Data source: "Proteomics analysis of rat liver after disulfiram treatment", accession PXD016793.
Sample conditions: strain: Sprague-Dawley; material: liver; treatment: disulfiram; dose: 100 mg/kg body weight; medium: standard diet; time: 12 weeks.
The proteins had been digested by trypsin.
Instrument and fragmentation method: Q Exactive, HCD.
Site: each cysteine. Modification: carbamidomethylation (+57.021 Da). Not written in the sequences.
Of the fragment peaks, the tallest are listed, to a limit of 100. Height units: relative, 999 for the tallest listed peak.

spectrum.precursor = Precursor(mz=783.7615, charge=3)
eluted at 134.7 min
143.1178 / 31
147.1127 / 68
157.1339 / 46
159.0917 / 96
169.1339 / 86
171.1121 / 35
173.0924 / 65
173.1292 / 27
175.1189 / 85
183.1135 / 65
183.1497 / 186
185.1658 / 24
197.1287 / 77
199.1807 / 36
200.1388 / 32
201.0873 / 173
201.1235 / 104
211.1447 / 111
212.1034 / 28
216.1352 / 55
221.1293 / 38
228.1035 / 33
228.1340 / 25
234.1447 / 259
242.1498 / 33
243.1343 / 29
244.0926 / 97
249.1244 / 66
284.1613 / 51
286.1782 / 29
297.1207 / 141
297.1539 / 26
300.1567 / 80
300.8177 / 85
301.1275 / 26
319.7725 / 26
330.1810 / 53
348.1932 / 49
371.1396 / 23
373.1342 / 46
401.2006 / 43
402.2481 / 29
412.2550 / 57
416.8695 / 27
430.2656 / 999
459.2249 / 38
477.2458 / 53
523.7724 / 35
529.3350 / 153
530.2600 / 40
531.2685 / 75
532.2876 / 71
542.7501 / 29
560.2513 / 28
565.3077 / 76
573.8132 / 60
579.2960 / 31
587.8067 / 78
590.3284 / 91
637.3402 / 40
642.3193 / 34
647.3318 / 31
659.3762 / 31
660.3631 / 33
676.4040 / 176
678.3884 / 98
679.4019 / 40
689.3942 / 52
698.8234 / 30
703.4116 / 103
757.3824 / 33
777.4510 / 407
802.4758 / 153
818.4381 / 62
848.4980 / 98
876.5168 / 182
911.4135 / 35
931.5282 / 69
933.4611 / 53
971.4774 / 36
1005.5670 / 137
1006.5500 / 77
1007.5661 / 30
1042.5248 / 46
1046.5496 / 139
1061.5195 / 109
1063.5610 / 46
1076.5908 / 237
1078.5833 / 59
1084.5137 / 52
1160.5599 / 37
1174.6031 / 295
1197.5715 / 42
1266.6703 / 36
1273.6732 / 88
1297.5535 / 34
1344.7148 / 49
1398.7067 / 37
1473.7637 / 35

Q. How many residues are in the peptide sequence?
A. The peptide is 21 residues long.

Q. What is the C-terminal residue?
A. Lysine (K)

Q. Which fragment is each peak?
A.
147.1127: y1+
234.1447: y2+
430.2656: y4+
529.3350: y5+
676.4040: y6+
777.4510: y7+
876.5168: y8+
1005.5670: y9+
1076.5908: y10+
211.1447: b2+
590.3284: b5+
703.4116: b6+
802.4758: b7+
931.5282: b8+
1046.5496: b9+
523.7724: b9++
1174.6031: b10+
587.8067: b10++
1273.6732: b11+
637.3402: b11++
1344.7148: b12+
1473.7637: b13+
216.1352: y2-H2O+
412.2550: y4-H2O+
659.3762: y6-NH3+
579.2960: b10-NH3++
183.1497: a2+
143.1178: VA-CO internal
169.1339: VP-CO internal
171.1121: VA internal
173.0924: AE-CO internal
173.1292: VT-CO internal
183.1135: VT-H2O internal
197.1287: VP internal
200.1388: QV-CO internal
201.0873: AE internal
201.1235: VT internal
221.1293: TF-CO internal
228.1340: QV internal
243.1343: LE internal
244.0926: DQ internal
249.1244: TF internal
284.1613: PVS internal
300.1567: VAE internal
330.1810: VTF-H2O internal
348.1932: VTF internal
373.1342: EDQ internal
401.2006: AEVT internal
477.2458: PLEH internal
689.3942: PLEHLV internal

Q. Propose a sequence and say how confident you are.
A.
* LPLEHLVEDQVAEVTFVPVSK | very high

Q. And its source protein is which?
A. Selenocysteine lyase (Scly, Q68FT9), residues 138 to 158.

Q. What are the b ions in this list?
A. b2, b5, b6, b7, b8, b9, b10, b11, b12 and b13.

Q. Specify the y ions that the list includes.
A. y1, y2, y4, y5, y6, y7, y8, y9 and y10.

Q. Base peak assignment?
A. The ion y4+ gives the peak at m/z 430.2656; it corresponds to the last 4 residues (PVSK), charge 1+.